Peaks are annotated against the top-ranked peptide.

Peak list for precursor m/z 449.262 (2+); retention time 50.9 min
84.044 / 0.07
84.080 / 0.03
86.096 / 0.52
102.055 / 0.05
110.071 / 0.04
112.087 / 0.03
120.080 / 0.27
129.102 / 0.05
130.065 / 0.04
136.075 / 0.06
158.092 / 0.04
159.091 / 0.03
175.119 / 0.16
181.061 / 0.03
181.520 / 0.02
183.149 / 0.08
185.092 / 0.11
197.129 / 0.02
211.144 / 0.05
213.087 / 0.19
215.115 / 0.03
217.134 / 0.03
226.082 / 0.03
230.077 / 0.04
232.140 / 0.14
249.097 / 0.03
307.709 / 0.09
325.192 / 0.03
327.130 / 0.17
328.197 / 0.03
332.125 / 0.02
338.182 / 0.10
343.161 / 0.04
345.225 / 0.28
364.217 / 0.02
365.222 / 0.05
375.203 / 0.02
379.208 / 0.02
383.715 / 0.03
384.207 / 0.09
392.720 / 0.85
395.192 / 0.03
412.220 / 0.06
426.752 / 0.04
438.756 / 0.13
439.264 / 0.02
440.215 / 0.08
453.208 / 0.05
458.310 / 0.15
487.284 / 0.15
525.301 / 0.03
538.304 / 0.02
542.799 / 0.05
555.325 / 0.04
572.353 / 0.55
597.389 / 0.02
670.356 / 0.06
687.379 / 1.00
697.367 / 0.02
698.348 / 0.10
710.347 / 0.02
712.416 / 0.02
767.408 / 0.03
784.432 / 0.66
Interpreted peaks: y1 +R 175.12, y2 +G 232.14, y3 +L 345.23, y4 +I 458.31, y5 +N 572.35, y6 +D 687.38, y7 +P 784.43, y7 2+ 392.72, b2 +LP 211.14, b4 +DN 440.22, y1-NH3 158.09, y2-NH3 215.12, y3-NH3 328.20, y5-NH3 555.33, y6-NH3 670.36, y7-NH3 767.41, y7-H2O 2+ 383.72, y7-NH3 2+ 384.21, a2 183.15, a4 412.22, internal-PD-CO 185.09, internal-PD 213.09, internal-DN 230.08, internal-PDN 327.13, internal-DNI 343.16, immonium L/I 86.10, immonium R-NH3 112.09
Peptide candidates:
#1 LPDNILGR - 0.99
PTMs: none; Theoretical neutral mass: 896.5080 Da; Intensity explained: 75%; Bond coverage: 7 of 7; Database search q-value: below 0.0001; Protein: Cysteine repeat modular protein A (TGRH88_069420, A0A7J6K144); Protein positions: 477-484; Species: Toxoplasma gondii; Observed mass: 896.509 Da

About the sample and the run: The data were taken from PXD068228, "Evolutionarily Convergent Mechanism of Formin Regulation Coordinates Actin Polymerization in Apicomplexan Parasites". The sample material stems from Toxoplasma gondii ME49. Sample conditions: strain: ME49; extract: in-gel tryptic digest. Digestion was done with trypsin. The measurements were made on Orbitrap Eclipse.